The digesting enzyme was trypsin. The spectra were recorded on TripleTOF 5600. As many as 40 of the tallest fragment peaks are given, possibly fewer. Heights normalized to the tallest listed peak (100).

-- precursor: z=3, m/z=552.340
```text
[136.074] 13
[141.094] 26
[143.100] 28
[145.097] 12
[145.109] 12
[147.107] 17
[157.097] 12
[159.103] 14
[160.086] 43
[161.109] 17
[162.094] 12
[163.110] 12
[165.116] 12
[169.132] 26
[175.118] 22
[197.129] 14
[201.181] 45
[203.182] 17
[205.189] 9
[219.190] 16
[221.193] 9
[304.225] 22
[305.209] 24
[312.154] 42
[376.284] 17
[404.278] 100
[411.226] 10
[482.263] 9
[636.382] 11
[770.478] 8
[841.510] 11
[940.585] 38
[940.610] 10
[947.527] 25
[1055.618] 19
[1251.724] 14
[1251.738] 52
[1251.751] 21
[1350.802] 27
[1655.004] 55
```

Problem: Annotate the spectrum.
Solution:
- 175.118: y1+ +R
- 770.478: y3+ +YK(itraq8)
- 841.510: y4+ +A
- 940.585: y5+ +V
- 1055.618: y6+ +D
- 1251.738: y8+ +PV
- 404.278: b1+ +(itraq8)-V
- 376.284: a1+
- 1655.004: precursor+
- 312.154: internal-PVD
- 482.263: internal-PVDVA
- 136.074: immonium Y

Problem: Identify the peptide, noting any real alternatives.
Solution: (itraq8)-VPVDVAYK(itraq8)R
Confidence in the match: 99%

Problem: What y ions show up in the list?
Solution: y1, y3, y4, y5, y6 and y8.

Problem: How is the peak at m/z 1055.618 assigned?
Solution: mz=1055.618; ion=y6+; description=the last 6 residues (DVAYKR), charge 1+

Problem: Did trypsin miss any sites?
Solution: The chain stayed uncut after K8, which makes 1.

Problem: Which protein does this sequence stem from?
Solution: Plectin (Plec, Q9QXS1), residues 2968 to 2976.